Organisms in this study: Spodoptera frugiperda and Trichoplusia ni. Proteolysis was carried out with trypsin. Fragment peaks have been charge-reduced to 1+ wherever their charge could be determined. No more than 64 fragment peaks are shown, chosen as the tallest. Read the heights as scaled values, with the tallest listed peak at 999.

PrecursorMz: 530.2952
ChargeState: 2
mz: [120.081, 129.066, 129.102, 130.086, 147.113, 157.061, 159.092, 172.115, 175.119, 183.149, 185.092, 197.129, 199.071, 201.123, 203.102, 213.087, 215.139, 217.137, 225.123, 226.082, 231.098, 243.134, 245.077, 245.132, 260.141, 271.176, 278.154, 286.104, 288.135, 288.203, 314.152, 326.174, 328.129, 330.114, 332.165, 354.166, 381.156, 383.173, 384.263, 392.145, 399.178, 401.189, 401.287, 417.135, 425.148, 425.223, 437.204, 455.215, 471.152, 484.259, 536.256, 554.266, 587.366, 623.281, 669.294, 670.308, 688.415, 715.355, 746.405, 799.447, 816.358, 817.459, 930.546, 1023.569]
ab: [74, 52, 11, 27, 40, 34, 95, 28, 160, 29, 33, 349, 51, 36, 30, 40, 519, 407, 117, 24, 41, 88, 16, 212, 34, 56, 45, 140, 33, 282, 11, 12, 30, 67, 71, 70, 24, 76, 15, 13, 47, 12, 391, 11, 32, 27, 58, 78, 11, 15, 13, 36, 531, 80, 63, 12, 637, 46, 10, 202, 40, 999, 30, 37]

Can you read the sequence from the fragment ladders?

Taking the precursor at m/z 530.2952 with its charge of 2+, we get a neutral mass of 1058.576 Da.

From the C-terminus, the y series, with water plus one proton (19.018) as its origin:
y1 175.119: +156.101 = R
y2 288.203: +113.084 = L/I
y3 401.287: +113.084 = L/I
y4 587.366: +186.079 = W
y5 688.415: +101.049 = T
y6 817.459: +129.044 = E
y7 930.546: +113.087 = L/I
Last y -> MH+ (whole peptide): 129.04 = E

The matched peptide reads EIETWILR and has a calculated mass of 1058.576 Da. Telling L from I takes more than these masses.

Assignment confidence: 99%
What each peak is: y6 at 817.459; y5 at 688.415; y4 at 587.366; a2 at 215.139; y3 at 401.287; y2 at 288.203; y6-H2O at 799.447; y1 at 175.119; b2-H2O at 225.123; immonium W at 159.092; b2 at 243.134; b4-H2O at 455.215; b3-H2O at 354.166; y2-NH3 at 271.176; int ET at 231.098; int ET-H2O at 213.087; int TW-CO at 260.141; int TW at 288.135; y7 at 930.546; int ET-CO at 203.102; y3-NH3 at 384.263